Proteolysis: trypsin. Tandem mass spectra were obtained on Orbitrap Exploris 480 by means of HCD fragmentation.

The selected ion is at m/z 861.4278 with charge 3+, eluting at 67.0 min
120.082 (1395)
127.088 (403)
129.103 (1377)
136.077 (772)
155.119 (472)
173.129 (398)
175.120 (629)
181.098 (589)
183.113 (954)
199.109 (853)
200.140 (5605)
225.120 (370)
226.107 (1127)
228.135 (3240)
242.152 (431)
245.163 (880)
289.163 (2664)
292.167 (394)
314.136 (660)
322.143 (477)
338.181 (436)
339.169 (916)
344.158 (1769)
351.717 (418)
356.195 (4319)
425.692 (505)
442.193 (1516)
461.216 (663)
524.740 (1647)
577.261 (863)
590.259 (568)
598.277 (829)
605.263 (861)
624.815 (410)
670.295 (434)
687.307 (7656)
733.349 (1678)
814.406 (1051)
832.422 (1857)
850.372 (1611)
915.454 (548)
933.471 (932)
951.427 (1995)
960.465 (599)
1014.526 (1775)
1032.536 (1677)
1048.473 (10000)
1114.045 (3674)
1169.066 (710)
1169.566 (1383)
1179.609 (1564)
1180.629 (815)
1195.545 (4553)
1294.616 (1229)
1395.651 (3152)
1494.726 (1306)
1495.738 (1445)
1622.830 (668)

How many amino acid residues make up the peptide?
The peptide has 23 residues.

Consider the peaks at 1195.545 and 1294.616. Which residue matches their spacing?
The gap amounts to 99.071; the matching residue is valine (V) at residue mass 99.068.

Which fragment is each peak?
175.120 y1 +R, 289.163 y3 +GG, 461.216 y5 +GD, 590.259 y6 +E, 687.307 y7 +P, 344.158 y7 2+, 850.372 y8 +Y, 425.692 y8 2+, 951.427 y9 +T, 1048.473 y10 +P, 524.740 y10 2+, 1195.545 y11 +F, 598.277 y11 2+, 1294.616 y12 +V, 1395.651 y13 +T, 1494.726 y14 +V, 1622.830 y15 +K, 1114.045 y20 2+, 228.135 b2 +NL, 356.195 b3 +Q, 1169.066 y21-H2O 2+, 1169.566 y21-NH3 2+, 338.181 b3-H2O, 339.169 b3-NH3, 200.140 a2, 181.098 int. PT-H2O, 199.109 int. PT, 242.152 int. LQ, 292.167 int. YK, 314.136 int. PDT, 442.193 int. QPDT, 605.263 int. PDTQY, 120.082 F immonium, 136.077 Y immonium, 1495.738 y14 13C

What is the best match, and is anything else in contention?
NLQPDTQYKVTVFPTYPEGDGGR
Conf.: almost certain, 99%

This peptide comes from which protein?
Collagen alpha-1(XII) chain isoform X1 (COL12A1, A0ABM5GDJ7, Pogona vitticeps), residues 1906 to 1928.

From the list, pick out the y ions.
y1, y3, y5, y6, y7, y8, y9, y10, y11, y12, y13, y14, y15 and y20.

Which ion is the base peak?
m/z: 1048.473 | Ion: y10 | Description: the last 10 residues (PTYPEGDGGR), charge 1+